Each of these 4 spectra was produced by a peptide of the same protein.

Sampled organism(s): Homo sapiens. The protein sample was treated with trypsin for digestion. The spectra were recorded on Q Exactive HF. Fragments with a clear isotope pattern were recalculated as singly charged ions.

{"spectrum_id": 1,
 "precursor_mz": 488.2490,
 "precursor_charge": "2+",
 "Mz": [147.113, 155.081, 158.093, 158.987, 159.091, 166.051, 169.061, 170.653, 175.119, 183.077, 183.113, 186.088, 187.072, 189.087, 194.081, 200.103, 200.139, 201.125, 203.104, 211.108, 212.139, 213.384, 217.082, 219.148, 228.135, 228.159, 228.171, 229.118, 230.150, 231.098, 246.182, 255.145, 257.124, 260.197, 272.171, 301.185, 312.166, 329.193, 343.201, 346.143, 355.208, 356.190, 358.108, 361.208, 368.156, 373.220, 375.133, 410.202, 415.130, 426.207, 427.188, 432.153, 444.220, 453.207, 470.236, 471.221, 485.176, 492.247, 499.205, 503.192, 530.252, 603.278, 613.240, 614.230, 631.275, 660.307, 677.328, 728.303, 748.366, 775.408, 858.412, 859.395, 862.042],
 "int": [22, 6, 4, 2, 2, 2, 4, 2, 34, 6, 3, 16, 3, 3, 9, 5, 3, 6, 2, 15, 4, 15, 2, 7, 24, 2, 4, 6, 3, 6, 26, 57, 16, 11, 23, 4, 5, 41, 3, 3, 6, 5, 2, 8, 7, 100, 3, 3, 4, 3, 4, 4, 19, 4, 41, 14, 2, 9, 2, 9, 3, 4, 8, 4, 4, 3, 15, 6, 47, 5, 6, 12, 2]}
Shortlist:
1. VQAGQMDVK (prob. 0.99)
Interpreted peaks:
y7: 748.366
y2: 246.182
b2: 228.135
y1: 147.113
internal QAG: 257.124
y6: 677.328
b2-NH3: 211.108
y8-NH3: 859.395
y4: 492.247
y3: 361.208
y8-H2O: 858.412
b4: 356.190
internal GQMD: 432.153
y5-NH3: 603.278
y2-H2O: 228.171
internal MDV: 346.143
y3-H2O: 343.201
a2: 200.139
internal QMD: 375.133
y6-NH3: 660.307

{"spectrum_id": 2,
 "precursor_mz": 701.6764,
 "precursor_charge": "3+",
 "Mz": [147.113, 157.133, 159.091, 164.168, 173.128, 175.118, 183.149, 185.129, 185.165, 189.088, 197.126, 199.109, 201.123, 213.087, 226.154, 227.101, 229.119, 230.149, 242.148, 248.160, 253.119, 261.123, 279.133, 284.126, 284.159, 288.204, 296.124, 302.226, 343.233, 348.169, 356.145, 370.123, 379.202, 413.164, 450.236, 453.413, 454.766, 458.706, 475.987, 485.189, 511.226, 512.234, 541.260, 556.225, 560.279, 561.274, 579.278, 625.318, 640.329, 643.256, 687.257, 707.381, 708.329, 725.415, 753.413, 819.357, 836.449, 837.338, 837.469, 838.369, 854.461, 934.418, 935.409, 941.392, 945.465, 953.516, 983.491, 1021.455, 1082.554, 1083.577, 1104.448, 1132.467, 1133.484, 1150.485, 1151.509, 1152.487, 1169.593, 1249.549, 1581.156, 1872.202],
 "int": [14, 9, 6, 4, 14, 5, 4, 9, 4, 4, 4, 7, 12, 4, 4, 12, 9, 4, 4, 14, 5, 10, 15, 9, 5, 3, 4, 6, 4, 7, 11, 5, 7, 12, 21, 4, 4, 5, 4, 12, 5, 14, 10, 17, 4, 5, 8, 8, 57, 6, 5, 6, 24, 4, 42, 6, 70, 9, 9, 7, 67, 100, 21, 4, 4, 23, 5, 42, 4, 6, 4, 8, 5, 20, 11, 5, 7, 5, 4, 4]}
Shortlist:
1. KPDAEVLTVESPEEEAMTK (prob. 0.99)
Interpreted peaks:
y8: 934.418
b8-H2O: 836.449
b8: 854.461
b6: 640.329
y9: 1021.455
b7: 753.413
y6: 708.329
b9: 953.516
y4: 450.236
y10: 1150.485
internal PEEEA: 556.225
y1: 147.113
internal TV-CO: 173.128
internal PDAEV: 512.234
y2: 248.160
internal PE: 227.101
internal PEEE: 485.189
internal PDAE: 413.164
internal TV: 201.123
internal PEE: 356.145
b5: 541.260
internal EV: 229.119
y5: 579.278
y10-H2O: 1132.467
b12-NH3++: 625.318
y3: 379.202
b11: 1169.593
y7-H2O: 819.357
y8-H2O++: 458.706
y11: 1249.549
y9++: 511.226
y5-H2O: 561.274
y10-NH3: 1133.484
b10: 1082.554
y2-H2O: 230.149
a7: 725.415
internal PD: 213.087
b2: 226.154

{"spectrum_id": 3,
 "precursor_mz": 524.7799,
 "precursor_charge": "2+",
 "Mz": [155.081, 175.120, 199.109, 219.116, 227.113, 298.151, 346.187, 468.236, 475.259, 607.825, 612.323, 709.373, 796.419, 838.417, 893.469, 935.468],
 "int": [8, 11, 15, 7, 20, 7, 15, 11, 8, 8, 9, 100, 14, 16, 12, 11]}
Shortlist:
1. IPEPHTQAR (prob. 0.99)
Interpreted peaks:
y6: 709.373
y7: 838.417
y6-H2O++: 346.187
y8++: 468.236
y8: 935.468
y1: 175.120
y5: 612.323
y4: 475.259
y5-NH3++: 298.151

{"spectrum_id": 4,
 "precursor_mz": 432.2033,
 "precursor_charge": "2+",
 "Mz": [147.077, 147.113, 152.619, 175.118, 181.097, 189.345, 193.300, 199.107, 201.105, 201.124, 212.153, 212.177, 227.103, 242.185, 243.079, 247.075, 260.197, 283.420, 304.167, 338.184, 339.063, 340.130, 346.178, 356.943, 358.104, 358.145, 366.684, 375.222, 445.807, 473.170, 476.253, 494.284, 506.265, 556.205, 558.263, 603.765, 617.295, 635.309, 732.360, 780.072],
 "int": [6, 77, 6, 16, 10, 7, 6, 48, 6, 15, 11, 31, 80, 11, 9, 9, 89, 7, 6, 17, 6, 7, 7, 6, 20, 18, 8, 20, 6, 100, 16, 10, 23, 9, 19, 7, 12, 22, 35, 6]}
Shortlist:
1. MPEMDLK (prob. 0.99)
Interpreted peaks:
internal PEMD: 473.170
y2: 260.197
y1: 147.113
y6: 732.360
y4: 506.265
y5: 635.309
y3: 375.222
b3: 358.145
y5-H2O: 617.295
y2-H2O: 242.185
y6++: 366.684
b3-H2O: 340.130
a2: 201.105

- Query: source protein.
  Protein AHNAK2 (AHNAK2, Q8IVF2).